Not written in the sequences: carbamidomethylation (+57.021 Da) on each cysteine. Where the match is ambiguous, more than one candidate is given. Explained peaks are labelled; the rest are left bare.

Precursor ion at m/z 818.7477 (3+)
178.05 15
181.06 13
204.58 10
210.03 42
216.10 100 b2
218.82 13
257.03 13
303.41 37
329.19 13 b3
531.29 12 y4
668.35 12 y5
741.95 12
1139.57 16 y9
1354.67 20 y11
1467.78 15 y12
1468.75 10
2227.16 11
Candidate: SQLESTQNVLNTTQELHQQQK (confidence 0.90)
Modified residues: none
Monoisotopic mass: 2453.2146 Da
Backbone bonds with an ion: 7 of 20
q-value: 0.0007
Protein: SUN domain-containing protein (Dvir\GJ22183, A0A0Q9WGN0)
Residues: 143-163

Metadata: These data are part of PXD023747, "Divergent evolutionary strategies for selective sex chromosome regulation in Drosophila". Derived from Drosophila virilis. Recorded for this sample: treatment: FLAG pull-down of MSL2vir-FLAG; extract: anti-FLAG affinity purification, on-bead tryptic digest. Protease used: trypsin. Measured on Q Exactive HF (HCD).